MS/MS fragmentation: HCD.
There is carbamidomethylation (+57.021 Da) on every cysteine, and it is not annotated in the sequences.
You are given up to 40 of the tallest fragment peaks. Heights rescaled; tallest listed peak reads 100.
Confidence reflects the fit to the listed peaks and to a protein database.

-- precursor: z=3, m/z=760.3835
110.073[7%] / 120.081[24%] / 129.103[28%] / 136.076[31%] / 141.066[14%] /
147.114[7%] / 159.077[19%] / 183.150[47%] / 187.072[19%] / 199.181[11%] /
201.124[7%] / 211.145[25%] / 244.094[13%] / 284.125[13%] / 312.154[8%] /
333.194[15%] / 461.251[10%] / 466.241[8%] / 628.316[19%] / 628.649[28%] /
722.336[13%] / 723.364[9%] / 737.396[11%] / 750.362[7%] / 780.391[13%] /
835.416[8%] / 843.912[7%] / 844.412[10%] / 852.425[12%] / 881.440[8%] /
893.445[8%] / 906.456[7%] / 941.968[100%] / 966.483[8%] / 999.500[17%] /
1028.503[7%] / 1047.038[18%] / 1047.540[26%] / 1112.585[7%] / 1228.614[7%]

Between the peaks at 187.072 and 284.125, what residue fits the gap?
Spacing 97.053 -> proline (P), residue mass 97.053.

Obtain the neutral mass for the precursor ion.
Evaluating 3 × (m/z − 1.00728) gives 2278.129 Da.

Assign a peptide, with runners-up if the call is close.
GEPLPVDSEKDIFDYIQWK - 0.99

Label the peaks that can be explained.
941.968  y15²⁺
183.150  int PL-CO
136.076  imm(Y)
129.103  y1-H2O
1047.540  y17²⁺ iso1
211.145  int PL
120.081  imm(F)
159.077  a2
187.072  b2
1047.038  y17²⁺
999.500  y7
333.194  y2
284.125  b3
852.425  y6
737.396  y5
844.412  b15-H2O²⁺
461.251  y3
893.445  y14²⁺
312.154  int PVD
843.912  y13²⁺
1112.585  y8
147.114  y1

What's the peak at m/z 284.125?
m/z 284.125, ion b3, the first 3 residues (GEP), charge 1+.

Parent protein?
DNA polymerase beta (POLB, P06746), residues 308 to 326.

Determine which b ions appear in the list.
b2 and b3.